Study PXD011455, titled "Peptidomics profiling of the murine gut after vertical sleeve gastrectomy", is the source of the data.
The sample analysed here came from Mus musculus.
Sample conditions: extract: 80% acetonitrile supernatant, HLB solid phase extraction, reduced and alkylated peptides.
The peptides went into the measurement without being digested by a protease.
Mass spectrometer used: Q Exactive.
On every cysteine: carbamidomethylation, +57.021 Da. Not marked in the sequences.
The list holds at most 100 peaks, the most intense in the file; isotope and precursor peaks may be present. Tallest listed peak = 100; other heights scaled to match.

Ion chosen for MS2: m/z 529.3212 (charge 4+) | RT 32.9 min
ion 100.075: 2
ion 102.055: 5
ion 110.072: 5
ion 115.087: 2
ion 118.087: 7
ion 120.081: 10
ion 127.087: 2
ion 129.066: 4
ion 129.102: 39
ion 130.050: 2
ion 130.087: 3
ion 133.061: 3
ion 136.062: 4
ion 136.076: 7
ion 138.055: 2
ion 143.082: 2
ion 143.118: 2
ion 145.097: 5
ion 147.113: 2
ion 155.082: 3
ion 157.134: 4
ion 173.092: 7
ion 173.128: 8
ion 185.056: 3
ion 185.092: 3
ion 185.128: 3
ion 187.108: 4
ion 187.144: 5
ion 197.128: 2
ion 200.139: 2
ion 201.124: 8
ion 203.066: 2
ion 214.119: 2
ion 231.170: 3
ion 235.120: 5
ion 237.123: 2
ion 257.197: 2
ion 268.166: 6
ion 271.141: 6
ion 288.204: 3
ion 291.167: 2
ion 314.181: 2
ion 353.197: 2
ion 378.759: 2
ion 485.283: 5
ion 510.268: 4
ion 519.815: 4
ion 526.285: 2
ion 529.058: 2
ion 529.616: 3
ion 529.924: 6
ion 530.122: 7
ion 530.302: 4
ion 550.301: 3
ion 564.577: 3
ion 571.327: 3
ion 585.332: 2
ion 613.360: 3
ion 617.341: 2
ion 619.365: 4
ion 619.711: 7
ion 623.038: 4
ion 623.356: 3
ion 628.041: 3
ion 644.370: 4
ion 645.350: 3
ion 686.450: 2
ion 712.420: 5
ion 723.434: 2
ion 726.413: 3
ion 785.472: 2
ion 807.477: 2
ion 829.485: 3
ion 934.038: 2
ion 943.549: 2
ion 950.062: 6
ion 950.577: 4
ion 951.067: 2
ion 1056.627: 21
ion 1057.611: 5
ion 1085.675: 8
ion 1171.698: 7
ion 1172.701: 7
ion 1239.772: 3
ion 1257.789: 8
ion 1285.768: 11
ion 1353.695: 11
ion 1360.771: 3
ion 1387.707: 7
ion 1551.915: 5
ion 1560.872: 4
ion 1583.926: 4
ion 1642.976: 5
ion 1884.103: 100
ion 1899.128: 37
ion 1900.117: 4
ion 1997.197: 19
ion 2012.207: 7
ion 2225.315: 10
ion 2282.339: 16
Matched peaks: y1 = 118.09; y2 = 231.17; y7 = 829.49; b2 = 143.08; b4++ = 200.14; b7++ = 378.76; b10 = 1085.68; b12 = 1285.77; b15 = 1642.98; b17 = 1884.10; b18 = 1997.20; y1-H2O = 100.08; b3-H2O++ = 127.09; b17-NH3++ = 934.04; a2 = 115.09; a12 = 1257.79; int. SRLQ = 485.28; Imm-E = 102.06
Peptide: AAKKTKKSLESINSRLQLV
Reliability: firm
Molecular formula: C92H168N28O28
Precursor mass error: -1.2 ppm
From protein: Large ribosomal subunit protein eL30 (Rpl30, P62889)
Location: 3-21
Precursor neutral mass: 2113.256 Da
Stretches of unproven order: T5-K7, S8-E10, S11-I12, N13-R15, L16-Q17